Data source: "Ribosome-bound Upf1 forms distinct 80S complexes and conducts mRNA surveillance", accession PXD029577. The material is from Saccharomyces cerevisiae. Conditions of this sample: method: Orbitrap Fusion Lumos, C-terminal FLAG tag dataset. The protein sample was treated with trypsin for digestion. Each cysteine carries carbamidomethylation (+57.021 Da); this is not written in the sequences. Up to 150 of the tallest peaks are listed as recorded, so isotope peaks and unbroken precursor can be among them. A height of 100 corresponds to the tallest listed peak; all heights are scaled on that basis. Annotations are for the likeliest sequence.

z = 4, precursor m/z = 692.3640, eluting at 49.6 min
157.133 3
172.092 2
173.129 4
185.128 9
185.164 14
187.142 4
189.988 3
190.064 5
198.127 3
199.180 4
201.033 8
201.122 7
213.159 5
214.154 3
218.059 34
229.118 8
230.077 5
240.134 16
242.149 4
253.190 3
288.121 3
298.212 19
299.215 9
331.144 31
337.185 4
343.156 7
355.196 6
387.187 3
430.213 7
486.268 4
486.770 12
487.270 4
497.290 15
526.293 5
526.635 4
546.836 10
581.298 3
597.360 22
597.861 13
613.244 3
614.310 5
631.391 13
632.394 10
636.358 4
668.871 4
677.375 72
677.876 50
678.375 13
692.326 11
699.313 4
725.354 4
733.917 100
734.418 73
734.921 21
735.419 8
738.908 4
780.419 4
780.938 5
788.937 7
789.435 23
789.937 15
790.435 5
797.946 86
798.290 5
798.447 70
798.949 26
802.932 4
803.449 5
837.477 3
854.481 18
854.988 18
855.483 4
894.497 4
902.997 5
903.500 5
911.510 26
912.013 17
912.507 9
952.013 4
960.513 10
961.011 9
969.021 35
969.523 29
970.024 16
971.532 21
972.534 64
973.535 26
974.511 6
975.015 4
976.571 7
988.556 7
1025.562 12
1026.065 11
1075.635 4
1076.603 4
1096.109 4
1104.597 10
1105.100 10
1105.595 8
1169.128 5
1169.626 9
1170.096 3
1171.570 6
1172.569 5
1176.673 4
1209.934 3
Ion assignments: [(546.836, "y9^2"), (597.360, "y10^2 +T"), (677.375, "y11^2 +C"), (733.917, "y12^2 +L"), (797.946, "y13^2 +Q"), (854.481, "y14^2 +L"), (911.510, "y15^2 +N"), (969.021, "y16^2 +D"), (1025.562, "y17^2 +L"), (1104.597, "y19^2 +GT"), (1169.128, "y20^2 +E"), (218.059, "b2 +GC"), (331.144, "b3 +L"), (430.213, "b4 +V"), (636.358, "y5-NH3"), (976.571, "y8-NH3"), (1075.635, "y9-NH3"), (1176.673, "y10-NH3"), (788.937, "y13-H2O^2"), (789.435, "y13-NH3^2"), (902.997, "y15-NH3^2"), (960.513, "y16-NH3^2"), (699.313, "b7-H2O"), (190.064, "a2"), (173.129, "TV-CO internal"), (185.164, "LV-CO internal"), (201.122, "TV internal"), (213.159, "LV internal"), (214.154, "LQ-CO internal"), (229.118, "VE internal"), (230.077, "DN internal"), (242.149, "LQ internal"), (288.121, "EGT internal"), (387.187, "VEGT internal"), (597.861, "y10^2 M+1"), (677.876, "y11^2 M+1"), (678.375, "y11^2 M+2"), (734.418, "y12^2 M+1"), (734.921, "y12^2 M+2"), (735.419, "y12^2 M+3"), (789.937, "y13-NH3^2 M+1"), (790.435, "y13-NH3^2 M+2"), (798.447, "y13^2 M+1"), (798.949, "y13^2 M+2"), (854.988, "y14^2 M+1"), (855.483, "y14^2 M+2"), (903.500, "y15-NH3^2 M+1"), (912.013, "y15^2 M+1"), (912.507, "y15^2 M+2"), (961.011, "y16-NH3^2 M+1"), (969.523, "y16^2 M+1"), (970.024, "y16^2 M+2"), (1026.065, "y17^2 M+1"), (1105.100, "y19^2 M+1"), (1105.595, "y19^2 M+2"), (1169.626, "y20^2 M+1")]
Proposed sequence: GCLVEGTLDNLQLCTVQLVRPQPR, probability 0.99
Chemical formula: C117H200N36O37S2
Error: -1.7 ppm
Bond coverage: 13 of 23
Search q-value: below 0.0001